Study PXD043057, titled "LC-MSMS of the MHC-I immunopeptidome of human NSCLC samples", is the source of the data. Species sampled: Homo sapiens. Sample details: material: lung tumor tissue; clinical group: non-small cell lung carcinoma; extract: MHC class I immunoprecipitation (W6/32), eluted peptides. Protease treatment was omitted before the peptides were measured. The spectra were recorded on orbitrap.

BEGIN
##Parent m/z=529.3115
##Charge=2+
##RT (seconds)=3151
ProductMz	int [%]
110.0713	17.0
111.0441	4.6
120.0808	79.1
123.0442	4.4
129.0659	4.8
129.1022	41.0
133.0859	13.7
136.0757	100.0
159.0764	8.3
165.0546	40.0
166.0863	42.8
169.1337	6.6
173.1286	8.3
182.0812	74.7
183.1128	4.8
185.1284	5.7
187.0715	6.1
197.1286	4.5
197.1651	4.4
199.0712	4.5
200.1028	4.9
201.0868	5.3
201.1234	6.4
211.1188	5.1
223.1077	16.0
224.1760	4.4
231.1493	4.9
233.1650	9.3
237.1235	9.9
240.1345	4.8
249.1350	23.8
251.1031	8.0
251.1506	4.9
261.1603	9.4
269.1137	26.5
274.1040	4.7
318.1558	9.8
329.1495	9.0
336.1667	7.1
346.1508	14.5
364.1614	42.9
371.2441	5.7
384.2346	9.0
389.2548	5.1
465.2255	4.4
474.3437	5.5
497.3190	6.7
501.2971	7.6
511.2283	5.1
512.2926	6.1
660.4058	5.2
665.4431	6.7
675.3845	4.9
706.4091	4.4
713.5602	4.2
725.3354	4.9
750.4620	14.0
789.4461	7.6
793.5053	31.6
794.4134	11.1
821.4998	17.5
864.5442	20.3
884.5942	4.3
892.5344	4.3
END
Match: VQRLPVGAAF (prob. 99%)
Mods: none
Formula: C49H80N14O12
Precursor mass error: +0.4 ppm
Intensity explained: 27%
Bonds covered: 5 of 9
Organism: Homo sapiens
Precursor neutral mass: 1056.608 Da
Explained peaks: {"y1": 166.0863, "y2": 237.1235, "b3": 384.2346, "b4": 497.3190, "b7": 750.4620, "b8": 821.4998, "b9": 892.5344, "a8": 793.5053, "a9": 864.5442, "int(GAA)": 200.1028, "imm. F": 120.0808}